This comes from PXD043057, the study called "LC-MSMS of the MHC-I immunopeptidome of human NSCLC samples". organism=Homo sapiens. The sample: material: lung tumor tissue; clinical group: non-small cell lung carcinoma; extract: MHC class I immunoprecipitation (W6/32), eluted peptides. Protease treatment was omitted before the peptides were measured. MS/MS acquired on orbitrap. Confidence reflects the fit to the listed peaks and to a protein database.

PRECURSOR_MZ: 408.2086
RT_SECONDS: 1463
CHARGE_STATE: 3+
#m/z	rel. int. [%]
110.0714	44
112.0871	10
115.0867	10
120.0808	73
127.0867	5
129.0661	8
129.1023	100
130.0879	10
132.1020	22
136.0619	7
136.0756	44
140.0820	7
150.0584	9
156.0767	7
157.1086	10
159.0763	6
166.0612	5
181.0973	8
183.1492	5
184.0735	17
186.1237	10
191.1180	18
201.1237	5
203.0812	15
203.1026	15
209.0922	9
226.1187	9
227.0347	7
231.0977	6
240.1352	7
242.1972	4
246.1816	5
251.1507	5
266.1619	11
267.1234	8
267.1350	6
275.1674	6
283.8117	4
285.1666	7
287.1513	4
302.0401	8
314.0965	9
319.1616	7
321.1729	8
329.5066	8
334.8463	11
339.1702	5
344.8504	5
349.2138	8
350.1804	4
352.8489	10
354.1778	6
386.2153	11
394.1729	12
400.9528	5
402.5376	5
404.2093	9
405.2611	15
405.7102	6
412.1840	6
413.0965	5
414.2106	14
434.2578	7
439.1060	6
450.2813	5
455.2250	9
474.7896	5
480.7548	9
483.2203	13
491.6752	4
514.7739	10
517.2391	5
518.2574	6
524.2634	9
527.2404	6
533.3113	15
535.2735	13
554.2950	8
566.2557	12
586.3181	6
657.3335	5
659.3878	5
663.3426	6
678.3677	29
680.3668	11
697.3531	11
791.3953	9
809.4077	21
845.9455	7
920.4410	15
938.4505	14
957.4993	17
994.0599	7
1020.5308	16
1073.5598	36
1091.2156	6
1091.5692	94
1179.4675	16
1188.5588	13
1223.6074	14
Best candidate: QREERFRAM
Reliability: 0.99
PTMs: none
Chemical formula: C50H83N19O15S
Precursor mass error: +0.2 ppm
Share of listed intensity explained: 20%
Backbone bonds with an ion: 5 of 8
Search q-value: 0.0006
Source protein: NFX1-type zinc finger-containing protein 1 (ZNFX1, Q9P2E3)
Residues: 65-73
Species: Homo sapiens
Residues the ladder does not order: Q1-R2, F6-A8
Assignments: y1 (150.0584), y4 (524.2634), y5 (680.3668), y6 (809.4077), y7 (938.4505), b2 (285.1666), b3 (414.2106), b5 2+ (350.1804), b8 (1073.5598), y5-NH3 (663.3426), y6-H2O (791.3953), y7-H2O (920.4410), a3 (386.2153), parent-NH3 3+ (402.5376), imm. R-NH3 (112.0871), imm. F (120.0808)